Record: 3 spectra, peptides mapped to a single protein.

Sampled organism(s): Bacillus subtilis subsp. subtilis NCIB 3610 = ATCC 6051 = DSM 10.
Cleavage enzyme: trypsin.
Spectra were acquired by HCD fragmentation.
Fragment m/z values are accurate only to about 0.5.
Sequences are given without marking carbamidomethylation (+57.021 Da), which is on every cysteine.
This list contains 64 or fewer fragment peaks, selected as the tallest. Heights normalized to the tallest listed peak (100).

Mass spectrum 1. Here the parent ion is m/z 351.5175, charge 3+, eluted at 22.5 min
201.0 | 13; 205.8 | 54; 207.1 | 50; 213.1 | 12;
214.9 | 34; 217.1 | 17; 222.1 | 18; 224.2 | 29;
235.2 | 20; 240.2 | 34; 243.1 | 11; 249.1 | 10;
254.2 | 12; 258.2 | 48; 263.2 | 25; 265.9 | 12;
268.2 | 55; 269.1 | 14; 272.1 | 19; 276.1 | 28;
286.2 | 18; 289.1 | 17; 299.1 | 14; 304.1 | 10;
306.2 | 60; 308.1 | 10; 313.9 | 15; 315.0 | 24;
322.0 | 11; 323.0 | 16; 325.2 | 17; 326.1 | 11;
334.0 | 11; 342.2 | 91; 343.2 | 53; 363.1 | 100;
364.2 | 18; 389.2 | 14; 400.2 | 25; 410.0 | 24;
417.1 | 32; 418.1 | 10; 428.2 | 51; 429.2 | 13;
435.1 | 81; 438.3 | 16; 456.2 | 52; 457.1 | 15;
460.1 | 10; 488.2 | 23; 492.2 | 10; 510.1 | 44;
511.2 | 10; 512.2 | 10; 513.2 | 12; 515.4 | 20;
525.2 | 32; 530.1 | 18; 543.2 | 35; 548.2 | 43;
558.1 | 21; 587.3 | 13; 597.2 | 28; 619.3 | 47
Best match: ERGISFSEK, firm
Fragment ions:
258.2,a2
272.1,b5²⁺
276.1,y2
286.2,b2
299.1,y5²⁺
325.2,b3-H2O
363.1,y3
364.2,y3 13C
389.2,b7²⁺
456.2,b4
457.1,b4 13C
510.1,y4
511.2,y4 13C
543.2,b5
597.2,y5

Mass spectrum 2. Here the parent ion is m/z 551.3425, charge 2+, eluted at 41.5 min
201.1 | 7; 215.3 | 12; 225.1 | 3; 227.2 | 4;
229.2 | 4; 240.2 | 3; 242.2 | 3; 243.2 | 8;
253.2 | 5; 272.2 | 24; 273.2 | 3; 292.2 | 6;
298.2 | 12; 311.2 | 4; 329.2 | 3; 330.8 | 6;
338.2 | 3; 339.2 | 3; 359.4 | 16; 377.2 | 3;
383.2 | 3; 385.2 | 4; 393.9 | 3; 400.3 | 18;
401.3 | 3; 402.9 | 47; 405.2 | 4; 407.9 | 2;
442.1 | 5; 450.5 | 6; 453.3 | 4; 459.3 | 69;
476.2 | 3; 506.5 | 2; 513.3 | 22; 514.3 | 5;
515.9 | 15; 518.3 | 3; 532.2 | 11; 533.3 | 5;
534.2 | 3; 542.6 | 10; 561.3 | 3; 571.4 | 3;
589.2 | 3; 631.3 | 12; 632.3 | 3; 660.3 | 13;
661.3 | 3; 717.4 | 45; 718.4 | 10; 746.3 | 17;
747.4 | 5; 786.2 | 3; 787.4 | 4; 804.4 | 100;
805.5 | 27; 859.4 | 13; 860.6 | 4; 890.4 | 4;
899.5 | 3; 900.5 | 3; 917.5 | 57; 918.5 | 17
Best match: ALLSGFLKPR, firm
Fragment ions:
272.2,y2
298.2,b3
359.4,y6²⁺
383.2,y3-NH3
385.2,b4
400.3,y3
401.3,y3 13C
402.9,y7²⁺
459.3,y8²⁺
513.3,y4
514.3,y4 13C
515.9,y9²⁺
542.6,prec-H2O²⁺
561.3,a6
660.3,y5
661.3,y5 13C
717.4,y6
718.4,y6 13C
787.4,y7-NH3
804.4,y7
805.5,y7 13C
900.5,y8-NH3
917.5,y8
918.5,y8 13C

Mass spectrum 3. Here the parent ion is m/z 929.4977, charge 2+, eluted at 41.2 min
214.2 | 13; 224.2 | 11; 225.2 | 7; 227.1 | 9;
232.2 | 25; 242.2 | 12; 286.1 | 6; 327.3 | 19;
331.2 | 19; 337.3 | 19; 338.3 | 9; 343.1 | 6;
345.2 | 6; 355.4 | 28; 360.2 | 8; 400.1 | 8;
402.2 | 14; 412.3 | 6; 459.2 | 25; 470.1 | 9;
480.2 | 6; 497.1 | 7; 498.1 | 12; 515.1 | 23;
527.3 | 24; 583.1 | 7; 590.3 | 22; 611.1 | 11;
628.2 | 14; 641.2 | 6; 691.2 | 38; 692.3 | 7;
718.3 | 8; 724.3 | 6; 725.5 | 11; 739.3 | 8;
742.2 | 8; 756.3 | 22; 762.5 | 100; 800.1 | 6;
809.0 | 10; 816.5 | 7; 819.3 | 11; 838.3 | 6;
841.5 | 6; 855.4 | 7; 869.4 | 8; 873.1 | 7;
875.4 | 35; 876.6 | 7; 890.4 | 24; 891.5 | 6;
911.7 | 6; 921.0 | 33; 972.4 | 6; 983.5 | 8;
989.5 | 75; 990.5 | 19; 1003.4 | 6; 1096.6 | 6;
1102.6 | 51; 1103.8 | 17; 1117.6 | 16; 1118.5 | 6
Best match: ILGDNDINIATMQVGRK, firm
Fragment ions:
227.1,b2
286.1,y2-NH3
343.1,y3-NH3
360.2,y3
459.2,y4
611.1,b6-NH3
628.2,b6
718.3,y6
724.3,b7-NH3
816.5,y15²⁺
819.3,y7
838.3,b8-NH3
855.4,b8
890.4,y8
891.5,y8 13C
1003.4,y9
1117.6,y10
1118.5,y10 13C

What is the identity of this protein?
D-3-phosphoglycerate dehydrogenase (serA, P35136).

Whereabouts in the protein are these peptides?
ALLSGFLKPR (366-375), ERGISFSEK (391-399), ILGDNDINIATMQVGRK (470-486).

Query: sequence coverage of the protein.
The covered part amounts to 36 of 525 residues (7%).